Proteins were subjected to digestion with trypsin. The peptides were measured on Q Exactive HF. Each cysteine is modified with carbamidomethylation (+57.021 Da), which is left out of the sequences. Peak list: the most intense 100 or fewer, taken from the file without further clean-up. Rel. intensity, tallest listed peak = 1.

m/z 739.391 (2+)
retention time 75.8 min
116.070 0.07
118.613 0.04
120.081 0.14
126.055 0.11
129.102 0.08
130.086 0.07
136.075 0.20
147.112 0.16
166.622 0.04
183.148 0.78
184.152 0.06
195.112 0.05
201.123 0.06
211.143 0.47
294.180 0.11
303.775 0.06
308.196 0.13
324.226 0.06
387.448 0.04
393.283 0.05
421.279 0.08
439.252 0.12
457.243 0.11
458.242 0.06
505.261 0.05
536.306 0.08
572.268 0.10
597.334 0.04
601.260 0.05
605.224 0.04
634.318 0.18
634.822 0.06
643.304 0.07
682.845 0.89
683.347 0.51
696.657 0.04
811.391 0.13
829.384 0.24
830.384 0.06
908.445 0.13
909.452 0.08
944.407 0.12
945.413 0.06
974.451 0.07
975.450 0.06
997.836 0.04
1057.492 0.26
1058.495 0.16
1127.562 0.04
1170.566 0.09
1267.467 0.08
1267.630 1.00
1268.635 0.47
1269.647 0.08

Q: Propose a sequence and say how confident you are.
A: LPPIIDWADYFK, 0.99

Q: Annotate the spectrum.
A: [(120.081, "imm F"), (129.102, "y1-H2O"), (130.086, "y1-NH3"), (136.075, "imm Y"), (147.112, "y1"), (183.148, "a2"), (184.152, "a2 M+1"), (195.112, "int(PP)"), (211.143, "b2"), (294.180, "y2"), (308.196, "b3"), (324.226, "int(PII)"), (393.283, "a4"), (421.279, "b4"), (439.252, "int(PIID)"), (457.243, "y3"), (536.306, "int(PPIID)"), (572.268, "y4"), (634.318, "y10 2+"), (634.822, "y10 2+ M+1"), (643.304, "y5"), (682.845, "y11 2+"), (683.347, "y11 2+ M+1"), (829.384, "y6"), (830.384, "y6 M+1"), (944.407, "y7"), (945.413, "y7 M+1"), (1057.492, "y8"), (1058.495, "y8 M+1"), (1267.630, "y10"), (1268.635, "y10 M+1"), (1269.647, "y10 M+2")]

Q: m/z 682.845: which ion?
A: The signal at m/z 682.845 is annotated y11 2+: the last 11 residues (PPIIDWADYFK), charge 2+.

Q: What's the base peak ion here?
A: Assignment for m/z 1267.630: y10, i.e. the last 10 residues (PIIDWADYFK), charge 1+.